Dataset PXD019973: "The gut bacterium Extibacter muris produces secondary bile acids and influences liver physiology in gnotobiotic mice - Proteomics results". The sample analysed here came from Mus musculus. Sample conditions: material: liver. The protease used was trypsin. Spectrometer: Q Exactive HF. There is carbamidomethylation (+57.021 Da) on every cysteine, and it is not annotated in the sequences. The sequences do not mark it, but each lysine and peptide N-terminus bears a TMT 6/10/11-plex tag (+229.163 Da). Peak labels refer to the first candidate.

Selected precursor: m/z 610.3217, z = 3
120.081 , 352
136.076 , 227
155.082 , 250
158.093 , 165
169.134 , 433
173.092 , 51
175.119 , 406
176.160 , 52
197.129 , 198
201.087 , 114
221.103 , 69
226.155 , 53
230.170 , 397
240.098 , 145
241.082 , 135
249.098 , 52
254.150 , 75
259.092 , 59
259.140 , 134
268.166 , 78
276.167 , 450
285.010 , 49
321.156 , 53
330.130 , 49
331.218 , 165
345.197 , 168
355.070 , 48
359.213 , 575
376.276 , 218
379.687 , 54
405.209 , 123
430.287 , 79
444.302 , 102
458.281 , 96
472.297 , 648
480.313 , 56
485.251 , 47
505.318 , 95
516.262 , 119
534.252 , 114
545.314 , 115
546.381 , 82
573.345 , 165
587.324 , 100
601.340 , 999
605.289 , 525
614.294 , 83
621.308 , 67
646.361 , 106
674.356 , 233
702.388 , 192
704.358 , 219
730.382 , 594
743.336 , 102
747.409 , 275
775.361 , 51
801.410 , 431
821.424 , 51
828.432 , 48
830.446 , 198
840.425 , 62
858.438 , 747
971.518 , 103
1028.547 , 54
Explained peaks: internal-GP at 155.082 | y1-NH3 at 158.093 | internal-PV-CO at 169.134 | internal-AE-CO at 173.092 | y1 at 175.119 | internal-PV at 197.129 | internal-AE at 201.087 | intact tag at 230.170 | internal-EE-H2O at 241.082 | internal-GPV at 254.150 | internal-EE at 259.092 | y2-NH3 at 259.140 | internal-LGP at 268.166 | y2 at 276.167 | internal-AEE at 330.130 | a1 at 331.218 | b1 at 359.213 | y3 at 405.209 | a2 at 444.302 | b2 at 472.297 | y4 at 534.252 | a3 at 573.345 | b3 at 601.340 | y5 at 605.289 | a4 at 702.388 | y6 at 704.358 | b4 at 730.382 | y7 at 801.410 | a5 at 830.446 | b5-H2O at 840.425 | b5 at 858.438 | b6 at 971.518 | b7 at 1028.547
Candidates, best first:
1. ELEEQLGPVAEETR (firm, 99%)
PTMs: only the fixed ones
Theoretical neutral mass: 1827.9417 Da
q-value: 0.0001
Protein: Apolipoprotein E (Apoe, P08226)
Species: Mus musculus
Neutral mass: 1827.943 Da
Order taken from the database: none